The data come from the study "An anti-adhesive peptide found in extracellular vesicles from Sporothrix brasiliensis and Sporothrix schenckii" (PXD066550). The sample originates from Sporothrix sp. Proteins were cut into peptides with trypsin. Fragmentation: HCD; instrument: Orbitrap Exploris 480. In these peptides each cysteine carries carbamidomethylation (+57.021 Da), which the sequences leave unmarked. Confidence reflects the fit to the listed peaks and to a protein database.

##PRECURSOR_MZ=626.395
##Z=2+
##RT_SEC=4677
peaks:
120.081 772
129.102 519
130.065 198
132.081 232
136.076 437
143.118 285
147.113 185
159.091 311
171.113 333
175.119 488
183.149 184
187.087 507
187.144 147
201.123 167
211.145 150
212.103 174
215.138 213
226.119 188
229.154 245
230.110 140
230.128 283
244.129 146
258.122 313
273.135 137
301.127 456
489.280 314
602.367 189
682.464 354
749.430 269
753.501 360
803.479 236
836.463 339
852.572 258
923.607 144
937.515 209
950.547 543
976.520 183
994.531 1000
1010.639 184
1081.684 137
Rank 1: VAASAVAPLLLAR - 99%
Elemental formula: C57H102N16O15
Intensity explained: 21%
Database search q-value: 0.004
Observed mass: 1250.775 Da
Labelled peaks: 143.118 a2; 171.113 b2; 175.119 y1; 682.464 y6; 753.501 y7; 852.572 y8; 923.607 y9; 1010.639 y10; 1081.684 y11